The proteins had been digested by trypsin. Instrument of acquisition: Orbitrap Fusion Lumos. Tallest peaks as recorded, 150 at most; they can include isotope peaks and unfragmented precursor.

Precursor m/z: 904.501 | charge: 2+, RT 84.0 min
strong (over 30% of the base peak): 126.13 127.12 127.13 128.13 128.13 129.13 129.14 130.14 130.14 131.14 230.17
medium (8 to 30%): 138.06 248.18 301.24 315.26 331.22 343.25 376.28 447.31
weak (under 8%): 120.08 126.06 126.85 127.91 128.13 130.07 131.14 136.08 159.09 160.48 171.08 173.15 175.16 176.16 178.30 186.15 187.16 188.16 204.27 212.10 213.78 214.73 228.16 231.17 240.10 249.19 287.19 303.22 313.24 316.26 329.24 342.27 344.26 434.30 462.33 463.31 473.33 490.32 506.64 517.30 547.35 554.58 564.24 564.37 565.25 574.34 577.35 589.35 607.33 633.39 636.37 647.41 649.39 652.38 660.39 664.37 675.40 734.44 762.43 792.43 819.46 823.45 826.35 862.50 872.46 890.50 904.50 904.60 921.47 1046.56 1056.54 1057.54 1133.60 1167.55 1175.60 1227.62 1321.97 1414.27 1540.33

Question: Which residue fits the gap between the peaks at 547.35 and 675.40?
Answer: Spacing 128.05 -> glutamine (Q), residue mass 128.06.

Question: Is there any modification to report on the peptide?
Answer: Yes. Modification entry: a TMT 6/10/11-plex tag on the N-terminus and a TMT 6/10/11-plex tag on K13.

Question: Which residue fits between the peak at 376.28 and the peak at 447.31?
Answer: The interval measures 71.03 and matches alanine (A), residue mass 71.04.

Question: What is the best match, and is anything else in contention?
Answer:
#1 (tmt)-IFGQSGAGNNWAK(tmt) (near certain)

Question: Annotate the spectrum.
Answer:
m/z 120.08: imm. F
m/z 126.13: reporter
m/z 127.12: reporter
m/z 127.13: reporter
m/z 128.13: reporter
m/z 128.13: reporter
m/z 128.13: reporter
m/z 129.13: reporter
m/z 129.14: reporter
m/z 130.14: reporter
m/z 130.14: reporter
m/z 131.14: reporter
m/z 131.14: reporter
m/z 159.09: imm. W
m/z 230.17: intact tag
m/z 231.17: intact tag 13C
m/z 315.26: a1
m/z 316.26: a1 13C
m/z 343.25: b1
m/z 344.26: b1 13C
m/z 376.28: y1
m/z 447.31: y2
m/z 462.33: a2
m/z 490.32: b2
m/z 547.35: b3
m/z 633.39: y3
m/z 647.41: a4
m/z 675.40: b4
m/z 734.44: a5
m/z 762.43: b5
m/z 819.46: b6
m/z 862.50: a7
m/z 890.50: b7
m/z 904.50: prec^2
m/z 1046.56: y8
m/z 1133.60: y9
m/z 1175.60: b10

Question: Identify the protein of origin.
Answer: Tubulin beta-3 chain (Tubb3, Q9ERD7), residues 91 to 103.

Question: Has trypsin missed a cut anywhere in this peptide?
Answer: No, none.

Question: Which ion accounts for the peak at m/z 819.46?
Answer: mz=819.46; ion=b6; description=the first 6 residues (IFGQSG), charge 1+